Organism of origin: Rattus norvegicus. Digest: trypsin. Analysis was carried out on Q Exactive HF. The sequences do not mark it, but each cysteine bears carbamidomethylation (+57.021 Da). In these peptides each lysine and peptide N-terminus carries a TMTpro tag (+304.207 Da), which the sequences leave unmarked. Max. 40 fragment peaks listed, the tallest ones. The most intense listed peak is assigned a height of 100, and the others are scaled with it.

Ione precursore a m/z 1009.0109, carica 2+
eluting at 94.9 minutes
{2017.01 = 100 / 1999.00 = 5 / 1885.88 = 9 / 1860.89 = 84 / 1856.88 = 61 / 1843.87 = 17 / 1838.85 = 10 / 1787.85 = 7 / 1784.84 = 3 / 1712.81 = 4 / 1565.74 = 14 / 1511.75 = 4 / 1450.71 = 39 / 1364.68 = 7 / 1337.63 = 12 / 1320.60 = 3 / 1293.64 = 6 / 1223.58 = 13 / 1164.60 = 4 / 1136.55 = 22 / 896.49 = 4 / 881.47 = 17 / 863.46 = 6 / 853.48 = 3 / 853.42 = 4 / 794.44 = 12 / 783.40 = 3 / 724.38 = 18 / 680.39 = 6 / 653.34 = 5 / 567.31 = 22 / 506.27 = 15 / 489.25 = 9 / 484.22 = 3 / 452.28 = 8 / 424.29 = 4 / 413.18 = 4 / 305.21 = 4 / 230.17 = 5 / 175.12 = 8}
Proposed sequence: FDLNSPWEAFPAYR 99%
Modifications: only the fixed ones
Precursor mass error: +0.3 ppm
Share of listed intensity explained: 64%
Bonds covered: 10 of 13
Taxon: Rattus norvegicus
Measured neutral mass: 2016.007 Da
Stretches of unproven order: P6-W7, P11-Y13
Peak identities:
ion	m/z
y1	175.12
y4	506.27
y5	653.34
y6	724.38
y7	853.42
y9	1136.55
y10	1223.58
y11	1337.63
y12	1450.71
y13	1565.74
b1	452.28
b2	567.31
b3	680.39
b4	794.44
b5	881.47
b7	1164.60
b8	1293.64
b9	1364.68
b10	1511.75
y4-NH3	489.25
y11-NH3	1320.60
b5-H2O	863.46
a1	424.29
a5	853.48
precursor	2017.01
int(PWE)	413.18
int(PWEA)	484.22
cleaved tag	305.21